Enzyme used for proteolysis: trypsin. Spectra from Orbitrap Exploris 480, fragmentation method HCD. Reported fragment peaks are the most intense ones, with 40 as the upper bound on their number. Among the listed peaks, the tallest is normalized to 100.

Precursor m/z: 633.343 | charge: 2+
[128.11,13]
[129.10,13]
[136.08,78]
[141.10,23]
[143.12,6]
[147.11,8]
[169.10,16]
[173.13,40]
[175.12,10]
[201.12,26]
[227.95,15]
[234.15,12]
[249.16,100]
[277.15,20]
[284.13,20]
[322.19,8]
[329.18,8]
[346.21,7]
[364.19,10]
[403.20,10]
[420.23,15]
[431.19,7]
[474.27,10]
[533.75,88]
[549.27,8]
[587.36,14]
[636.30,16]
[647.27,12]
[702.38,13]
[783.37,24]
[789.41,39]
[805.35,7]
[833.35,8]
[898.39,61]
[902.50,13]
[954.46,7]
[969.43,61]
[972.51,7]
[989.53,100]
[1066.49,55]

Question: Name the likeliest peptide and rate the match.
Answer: YISLSDLQQAK, 99%

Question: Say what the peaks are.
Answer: y1-H2O = 129.10, Imm-Y = 136.08, y1 = 147.11, y2-NH3 = 201.12, a2 = 249.16, b2 = 277.15, y3-NH3 = 329.18, y3 = 346.21, b3 = 364.19, y4 = 474.27, y5 = 587.36, y6 = 702.38, y7 = 789.41, y8 = 902.50, y9-NH3 = 972.51, y9 = 989.53

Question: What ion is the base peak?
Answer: The ion y9 gives the peak at m/z 989.53; it corresponds to the last 9 residues (SLSDLQQAK), charge 1+.